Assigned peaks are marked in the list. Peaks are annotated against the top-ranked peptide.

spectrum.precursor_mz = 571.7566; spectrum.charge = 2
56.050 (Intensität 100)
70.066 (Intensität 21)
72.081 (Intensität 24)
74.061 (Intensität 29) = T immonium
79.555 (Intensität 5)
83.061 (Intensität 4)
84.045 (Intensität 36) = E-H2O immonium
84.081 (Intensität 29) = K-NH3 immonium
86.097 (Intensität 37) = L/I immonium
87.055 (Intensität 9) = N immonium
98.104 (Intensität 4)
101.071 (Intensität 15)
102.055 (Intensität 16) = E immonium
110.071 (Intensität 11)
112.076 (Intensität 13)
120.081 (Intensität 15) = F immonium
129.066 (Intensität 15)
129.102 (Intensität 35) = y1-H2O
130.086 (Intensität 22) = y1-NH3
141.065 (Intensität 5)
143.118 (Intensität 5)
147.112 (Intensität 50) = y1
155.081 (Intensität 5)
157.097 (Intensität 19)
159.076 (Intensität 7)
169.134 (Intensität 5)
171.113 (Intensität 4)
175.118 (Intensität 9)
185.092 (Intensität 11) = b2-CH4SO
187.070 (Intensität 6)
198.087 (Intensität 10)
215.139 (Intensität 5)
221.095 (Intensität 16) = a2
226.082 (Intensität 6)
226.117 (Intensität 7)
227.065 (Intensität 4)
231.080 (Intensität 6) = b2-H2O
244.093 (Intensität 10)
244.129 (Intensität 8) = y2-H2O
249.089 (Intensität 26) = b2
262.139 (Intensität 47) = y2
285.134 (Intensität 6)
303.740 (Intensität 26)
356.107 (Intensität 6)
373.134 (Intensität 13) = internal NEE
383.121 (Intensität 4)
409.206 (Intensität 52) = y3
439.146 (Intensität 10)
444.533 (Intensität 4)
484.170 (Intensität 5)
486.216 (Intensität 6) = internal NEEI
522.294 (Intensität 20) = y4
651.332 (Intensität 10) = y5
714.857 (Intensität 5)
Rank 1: M(+15.99)TNEEIFDK, 99%
Mods: oxidation on M1 | Formula: C48H75N11O19S | Precursor error: +2.2 ppm | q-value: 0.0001 | Protein: Acyl carrier protein (acpP, A0A3F3GZH4) | Order not shown by the fragments: M1-T2, N3-E4

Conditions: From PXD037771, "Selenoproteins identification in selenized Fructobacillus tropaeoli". Sample: Fructobacillus tropaeoli. The sample: strain: CRL 2034; material: cell-free extract; medium: MRSf; time: 24 h growth; extract: size-exclusion chromatography selenium peak fraction, trypsin digest. Proteins were digested with trypsin. The peptide ions were fragmented by HCD; the mass spectrometer was Q Exactive HF.